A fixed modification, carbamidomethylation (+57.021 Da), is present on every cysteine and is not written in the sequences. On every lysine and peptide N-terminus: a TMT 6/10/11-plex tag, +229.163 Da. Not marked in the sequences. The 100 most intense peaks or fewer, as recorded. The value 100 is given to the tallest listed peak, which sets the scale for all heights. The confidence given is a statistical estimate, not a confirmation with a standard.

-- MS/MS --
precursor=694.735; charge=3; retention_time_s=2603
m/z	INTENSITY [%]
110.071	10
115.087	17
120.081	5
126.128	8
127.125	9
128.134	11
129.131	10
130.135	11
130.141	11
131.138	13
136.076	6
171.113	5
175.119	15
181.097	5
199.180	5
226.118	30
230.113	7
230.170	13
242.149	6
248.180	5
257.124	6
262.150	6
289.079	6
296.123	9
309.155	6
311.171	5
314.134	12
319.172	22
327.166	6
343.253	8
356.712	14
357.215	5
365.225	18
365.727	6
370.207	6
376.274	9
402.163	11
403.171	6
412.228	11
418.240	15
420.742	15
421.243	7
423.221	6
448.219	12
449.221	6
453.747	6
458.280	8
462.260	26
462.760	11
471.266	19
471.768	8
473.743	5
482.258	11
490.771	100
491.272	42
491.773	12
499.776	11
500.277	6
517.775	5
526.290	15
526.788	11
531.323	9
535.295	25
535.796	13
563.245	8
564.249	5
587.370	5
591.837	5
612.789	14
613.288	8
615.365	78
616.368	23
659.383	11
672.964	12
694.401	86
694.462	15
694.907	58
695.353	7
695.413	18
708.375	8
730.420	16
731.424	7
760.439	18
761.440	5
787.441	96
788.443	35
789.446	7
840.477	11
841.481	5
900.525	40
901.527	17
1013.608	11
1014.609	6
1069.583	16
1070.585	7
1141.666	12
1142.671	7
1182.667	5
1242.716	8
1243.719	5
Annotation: 175.119 (y1 +R), 262.150 (y2 +S), 319.172 (y3 +G), 418.240 (y4 +V), 531.323 (y5 +I), 659.383 (y6 +Q), 730.420 (y7 +A), 787.441 (y8 +G), 900.525 (y9 +L), 1013.608 (y10 +L), 1141.666 (y12 +GA), 1242.716 (y13 +T), 343.253 (b1 +I), 615.365 (b4 +TGN), 840.477 (b6 +PQ), 1069.583 (b9 +TGA), 1182.667 (b10 +L), 356.712 (y7-18(2+)), 587.370 (a4), 230.113 (int TGA), 242.149 (int GAL), 257.124 (int GAQ), 309.155 (int PQT-18), 327.166 (int PQT), 357.215 (int IVGS), 370.207 (int LGAQ), 230.170 (cleaved tag), 126.128 (reporter ion), 127.125 (reporter ion), 128.134 (reporter ion), 129.131 (reporter ion), 130.135 (reporter ion), 130.141 (reporter ion), 131.138 (reporter ion), 616.368 (b4 M+1), 731.424 (y7 M+1), 788.443 (y8 M+1), 789.446 (y8 M+2), 841.481 (b6 M+1), 901.527 (y9 M+1), 1014.609 (y10 M+1), 1070.585 (b9 M+1), 1142.671 (y12 M+1), 1243.719 (y13 M+1)
Candidates, best first: {"ITGNPQTGALLGAQIVGSR": "firm"}
Calculated monoisotopic mass: 2081.1796 Da
Intensity explained: 44%
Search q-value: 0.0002
Measured neutral mass: 2081.183 Da
Residues the ladder does not order: T2-N4, P5-Q6, G8-A9

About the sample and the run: Sample organism: Oceanidesulfovibrio marinus. Recorded for this sample: run type: fraction series; strain: CS1; material: cells. Digestion: trypsin. Spectra were acquired by HCD fragmentation; the instrument was Q Exactive Plus.